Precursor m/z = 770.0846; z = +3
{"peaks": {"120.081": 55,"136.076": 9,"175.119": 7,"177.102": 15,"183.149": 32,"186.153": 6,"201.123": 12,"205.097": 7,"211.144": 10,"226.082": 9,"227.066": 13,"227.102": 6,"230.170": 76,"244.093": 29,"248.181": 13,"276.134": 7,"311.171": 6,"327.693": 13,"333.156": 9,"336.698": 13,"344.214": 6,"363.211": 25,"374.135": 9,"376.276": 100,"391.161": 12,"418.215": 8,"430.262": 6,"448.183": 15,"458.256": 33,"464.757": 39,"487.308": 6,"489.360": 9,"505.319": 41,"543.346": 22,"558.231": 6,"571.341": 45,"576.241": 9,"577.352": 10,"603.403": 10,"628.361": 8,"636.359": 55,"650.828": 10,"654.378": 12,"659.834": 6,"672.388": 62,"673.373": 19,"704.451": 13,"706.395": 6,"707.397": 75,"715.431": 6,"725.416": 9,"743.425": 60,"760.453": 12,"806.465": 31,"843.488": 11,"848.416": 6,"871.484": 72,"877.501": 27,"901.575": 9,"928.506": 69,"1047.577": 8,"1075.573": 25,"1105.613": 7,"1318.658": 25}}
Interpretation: [TMT6plex]-NNITAQGFQDIAVAMEK[TMT6plex]
Conf.: near certain, 99%
Elemental formula: C95[13C]8H168N24[15N]2O31S | Calculated mass: 2307.2299 Da | Error: +0.9 ppm | Source protein: Capping protein regulator and myosin 1 linker 1 (Carmil1, A0A8I6A2B1) | Protein's organism: Rattus norvegicus
Ion assignments: {"376.276": "y1", "230.170": "tag ion", "707.397": "y4", "871.484": "b6", "928.506": "b7", "672.388": "b4", "743.425": "b5", "636.359": "y3", "120.081": "immonium F", "571.341": "b3", "505.319": "y2", "458.256": "b2", "806.465": "y5", "244.093": "internal QD", "877.501": "y6", "1075.573": "b8", "1318.658": "b10", "543.346": "a3", "177.102": "internal GF-CO", "448.183": "internal GFQD", "391.161": "internal FQD", "654.378": "b4-H2O", "843.488": "a6", "333.156": "internal QGF", "725.416": "b5-H2O", "1047.577": "a8", "276.134": "internal FQ", "1105.613": "y8", "205.097": "internal GF", "715.431": "a5", "487.308": "y2-H2O", "344.214": "b1", "430.262": "a2"}

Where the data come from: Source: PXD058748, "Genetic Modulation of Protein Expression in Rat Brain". The sample was taken from Rattus norvegicus. Conditions of this sample: material: whole brain. Cleaved with trypsin. Setup: Orbitrap Fusion, HCD.